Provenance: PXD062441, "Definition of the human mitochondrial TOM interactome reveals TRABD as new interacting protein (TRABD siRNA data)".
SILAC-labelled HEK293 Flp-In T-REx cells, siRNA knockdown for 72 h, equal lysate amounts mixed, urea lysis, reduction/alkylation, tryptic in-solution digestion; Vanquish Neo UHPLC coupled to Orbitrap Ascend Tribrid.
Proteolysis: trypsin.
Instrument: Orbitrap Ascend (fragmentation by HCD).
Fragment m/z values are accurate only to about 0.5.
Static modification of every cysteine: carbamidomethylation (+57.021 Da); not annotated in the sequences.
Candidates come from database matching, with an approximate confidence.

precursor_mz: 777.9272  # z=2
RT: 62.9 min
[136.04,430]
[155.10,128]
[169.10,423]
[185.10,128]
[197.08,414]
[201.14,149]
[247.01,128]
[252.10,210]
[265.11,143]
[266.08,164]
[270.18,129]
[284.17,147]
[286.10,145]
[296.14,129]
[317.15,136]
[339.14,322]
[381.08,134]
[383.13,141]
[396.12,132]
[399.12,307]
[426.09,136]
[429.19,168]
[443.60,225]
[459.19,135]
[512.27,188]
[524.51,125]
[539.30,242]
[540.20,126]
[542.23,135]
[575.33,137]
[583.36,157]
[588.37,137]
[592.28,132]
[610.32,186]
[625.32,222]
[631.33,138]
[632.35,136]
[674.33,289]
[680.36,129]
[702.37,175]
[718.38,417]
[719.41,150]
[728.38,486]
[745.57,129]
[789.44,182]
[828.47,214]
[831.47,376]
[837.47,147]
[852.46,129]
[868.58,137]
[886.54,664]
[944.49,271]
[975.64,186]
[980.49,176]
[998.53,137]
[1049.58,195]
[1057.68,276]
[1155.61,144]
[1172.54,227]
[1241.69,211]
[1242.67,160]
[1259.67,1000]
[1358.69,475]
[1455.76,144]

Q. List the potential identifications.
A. VPVSDLLLSYESPK(+8.01) [secure]

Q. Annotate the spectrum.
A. 155.10 = y1, 252.10 = y2, 339.14 = y3, 631.33 = y5, 718.38 = y6, 831.47 = y7, 944.49 = y8, 1057.68 = y9, 1172.54 = y10, 1259.67 = y11, 1358.69 = y12, 1455.76 = y13, 728.38 = y13^2, 197.08 = b2, 296.14 = b3, 383.13 = b4, 837.47 = b8, 1155.61 = y10-NH3, 169.10 = a2, 583.36 = a6, 136.04 = Imm-Y, 719.41 = y6 iso1

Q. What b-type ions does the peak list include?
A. b2, b3, b4 and b8.

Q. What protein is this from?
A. Tubulin-specific chaperone E (TBCE, Q15813), residues 484 to 497.